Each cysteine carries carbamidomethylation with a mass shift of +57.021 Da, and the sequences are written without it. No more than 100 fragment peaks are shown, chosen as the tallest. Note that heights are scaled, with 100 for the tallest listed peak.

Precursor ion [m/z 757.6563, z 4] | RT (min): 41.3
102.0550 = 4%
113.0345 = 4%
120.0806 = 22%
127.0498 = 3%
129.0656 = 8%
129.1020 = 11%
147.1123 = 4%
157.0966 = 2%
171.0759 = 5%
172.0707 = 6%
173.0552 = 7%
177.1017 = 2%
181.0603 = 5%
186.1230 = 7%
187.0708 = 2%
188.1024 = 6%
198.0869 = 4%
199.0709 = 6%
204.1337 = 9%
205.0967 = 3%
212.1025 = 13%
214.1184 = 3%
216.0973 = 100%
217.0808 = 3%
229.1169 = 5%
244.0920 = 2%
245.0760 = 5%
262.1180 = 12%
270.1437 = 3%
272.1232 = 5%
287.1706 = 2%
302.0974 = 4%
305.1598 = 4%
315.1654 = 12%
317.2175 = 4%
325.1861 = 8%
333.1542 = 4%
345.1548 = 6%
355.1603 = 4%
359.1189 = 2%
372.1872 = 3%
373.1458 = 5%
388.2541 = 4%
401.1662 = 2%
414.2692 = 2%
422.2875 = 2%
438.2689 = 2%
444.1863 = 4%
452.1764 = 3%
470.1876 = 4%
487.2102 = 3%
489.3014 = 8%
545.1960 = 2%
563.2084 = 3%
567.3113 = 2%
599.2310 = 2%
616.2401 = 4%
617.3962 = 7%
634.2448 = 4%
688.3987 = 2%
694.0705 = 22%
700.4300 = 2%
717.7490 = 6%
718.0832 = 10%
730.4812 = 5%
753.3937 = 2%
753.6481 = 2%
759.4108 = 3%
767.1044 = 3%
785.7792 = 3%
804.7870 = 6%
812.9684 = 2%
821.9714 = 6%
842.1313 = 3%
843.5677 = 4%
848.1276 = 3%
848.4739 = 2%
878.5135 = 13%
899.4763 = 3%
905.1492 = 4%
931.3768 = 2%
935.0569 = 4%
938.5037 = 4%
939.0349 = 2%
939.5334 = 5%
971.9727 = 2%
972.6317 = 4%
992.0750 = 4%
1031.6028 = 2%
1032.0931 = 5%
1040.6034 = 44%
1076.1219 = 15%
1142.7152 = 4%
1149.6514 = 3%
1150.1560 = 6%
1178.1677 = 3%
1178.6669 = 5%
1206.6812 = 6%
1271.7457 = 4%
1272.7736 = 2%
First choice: TNVGDEGGFAPNILENKEGLELLKTAIGK (99%)
Mods: none
Formula: C133H219N35O45
Calculated monoisotopic mass: 3026.5924 Da
Mass error: +1.2 ppm
Observed mass: 3026.596 Da
Stretches of unproven order: T1-N2, E15-N16, G19-E21
Assignments: 216.0973 = b2; 1040.6034 = y19(2+); 120.0806 = imm. F; 694.0705 = y19(3+); 1076.1219 = y20(2+); 878.5135 = y16(2+); 212.1025 = PN internal; 315.1654 = b3; 262.1180 = GGF internal; 129.1020 = y1-H2O; 718.0832 = y20(3+)+i; 204.1337 = y2; 489.3014 = y5; 325.1861 = PNI internal; 186.1230 = y2-H2O; 617.3962 = y6; 173.0552 = GD internal; 717.7490 = y20(3+); 821.9714 = y15(2+); 199.0709 = b2-NH3; 804.7870 = y23(3+); 1206.6812 = y23(2+); 1150.1560 = y21(2+)+i; 188.1024 = a2; 1032.0931 = y19-NH3(2+); 730.4812 = y7; 1178.6669 = y22(2+)+i; 245.0760 = DE internal; 272.1232 = VGD internal; 102.0550 = imm. E; 198.0869 = b2-H2O; 935.0569 = y17(2+); 302.0974 = GDE internal; 470.1876 = b5-NH3; 388.2541 = y4; 333.1542 = GGFA internal; 355.1603 = b4-NH3; 317.2175 = y3; 992.0750 = y18(2+); 905.1492 = y26(3+); 1271.7457 = y12; 147.1123 = y1; 843.5677 = y8; 1142.7152 = y11; 217.0808 = DE-CO internal; 487.2102 = b5; 1149.6514 = y21(2+); 372.1872 = b4; 205.0967 = GF internal; 1178.1677 = y22(2+); 214.1184 = NV internal; 785.7792 = y22(3+); 359.1189 = GDEG internal; 812.9684 = y15-H2O(2+); 187.0708 = EG internal; 401.1662 = VGDE internal; 287.1706 = a3; 177.1017 = GF-CO internal; 438.2689 = PNIL internal; 422.2875 = y8(2+); 1031.6028 = y19-H2O(2+); 157.0966 = VG internal; 567.3113 = PNILE internal; 244.0920 = EN internal; 753.3937 = precursor-NH3(4+); 599.2310 = b6-NH3; 931.3768 = b10-NH3; 753.6481 = precursor-NH3(4+)+i; 414.2692 = LKTA internal; 700.4300 = y13(2+)

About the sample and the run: Species of origin: Homo sapiens. For these spectra the fragmentation method was HCD.